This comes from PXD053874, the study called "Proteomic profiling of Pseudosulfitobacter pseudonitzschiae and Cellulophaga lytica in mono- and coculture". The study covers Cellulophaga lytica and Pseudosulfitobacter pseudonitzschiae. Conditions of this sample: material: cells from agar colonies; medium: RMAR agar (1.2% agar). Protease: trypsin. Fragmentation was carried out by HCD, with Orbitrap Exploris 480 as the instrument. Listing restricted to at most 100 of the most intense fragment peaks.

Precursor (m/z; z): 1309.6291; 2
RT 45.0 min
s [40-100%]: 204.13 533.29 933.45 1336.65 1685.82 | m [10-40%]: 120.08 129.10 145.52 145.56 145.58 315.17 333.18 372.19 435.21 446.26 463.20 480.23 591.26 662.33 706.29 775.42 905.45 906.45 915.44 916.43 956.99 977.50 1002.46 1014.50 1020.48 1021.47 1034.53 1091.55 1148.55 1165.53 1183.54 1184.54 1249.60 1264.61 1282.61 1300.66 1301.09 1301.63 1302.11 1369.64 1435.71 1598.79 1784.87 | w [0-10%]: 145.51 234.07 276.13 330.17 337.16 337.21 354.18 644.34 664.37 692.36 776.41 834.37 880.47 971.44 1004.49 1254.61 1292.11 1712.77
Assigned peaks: y2 +GK (204.13) | y3 +E (333.18) | y4 +L (446.26) | y5 +S (533.29) | y6 +E (662.33) | y7 +L (775.42) | y8 +M (906.45) | y9 +A (977.50) | y10 +G (1034.53) | y11 +G (1091.55) | y12 +G (1148.55) | y13 +T (1249.60) | y14 +S (1336.65) | y15 +V (1435.71) | y16 +Y (1598.79) | y17 +S (1685.82) | y18 +V (1784.87) | y19(2+) +K (956.99) | y20(2+) +D (1014.50) | b4 (463.20) | b5 +Q (591.26) | b6 +D (706.29) | b7 +K (834.37) | b8 +V (933.45) | b9 +S (1020.48) | b10 +Y (1183.54) | b11 +V (1282.61) | b12 +S (1369.64) | b17 (1712.77) | y1-H2O (129.10) | y3-H2O (315.17) | y6-H2O (644.34) | b8-H2O (915.44) | b8-NH3 (916.43) | b9-H2O (1002.46) | b10-H2O (1165.53) | b11-H2O (1264.61) | a4 (435.21) | a8 (905.45) | int. FQ (276.13) | int. LES (330.17) | int. QDK (372.19) | int. FGFQ (480.23) | imm(F) (120.08) | b10 M+1 (1184.54)
Shortlist:
#1 [Gln->pyro-Glu]-QFGFQDKVSYVSTGGGAMLESLEGK (99%)
Chemical formula: C116H176N28O39S | Matched intensity: 80% | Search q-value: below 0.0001 | From protein: Phosphoglycerate kinase (pgk, F0RHC6) | Protein positions: 362-386 | Observed mass: 2617.244 Da | Stretches of unproven order: Q1-F4, G24-K25